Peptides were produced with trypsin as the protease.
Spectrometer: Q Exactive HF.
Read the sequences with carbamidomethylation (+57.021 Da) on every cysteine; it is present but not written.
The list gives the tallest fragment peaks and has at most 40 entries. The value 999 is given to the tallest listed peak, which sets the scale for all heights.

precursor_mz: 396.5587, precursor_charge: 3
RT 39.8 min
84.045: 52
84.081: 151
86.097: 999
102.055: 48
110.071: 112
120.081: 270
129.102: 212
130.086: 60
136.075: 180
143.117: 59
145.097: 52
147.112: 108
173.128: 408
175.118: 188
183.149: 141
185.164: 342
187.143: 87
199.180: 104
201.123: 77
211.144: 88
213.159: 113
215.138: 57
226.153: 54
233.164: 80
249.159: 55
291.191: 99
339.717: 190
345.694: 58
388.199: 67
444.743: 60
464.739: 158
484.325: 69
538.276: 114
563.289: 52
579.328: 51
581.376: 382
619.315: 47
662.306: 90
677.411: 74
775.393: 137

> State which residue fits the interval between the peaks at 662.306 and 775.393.
For a gap of 113.087, the match is leucine or isoleucine (L/I), with residue mass 113.084.

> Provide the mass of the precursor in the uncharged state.
1186.654 Da = 3 × (m/z − 1.00728).

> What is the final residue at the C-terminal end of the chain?
R, arginine.

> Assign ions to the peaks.
y1 +R (175.118), y5 (662.306), y6 +L (775.393), y6++ (388.199), y7++ +L (444.743), b2 +SI (201.123), a2 (173.128), immonium E-H2O (84.045), immonium K-NH3 (84.081), immonium L/I (86.097), immonium E (102.055)

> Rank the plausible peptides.
SIVLLDDKER, 99%

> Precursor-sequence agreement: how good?
The theoretical m/z is 396.5592, which gives an error of -1.2 ppm.

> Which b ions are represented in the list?
b2.

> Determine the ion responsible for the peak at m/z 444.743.
The identity of the m/z 444.743 peak is y7++: the last 7 residues (LLDDKER), charge 2+.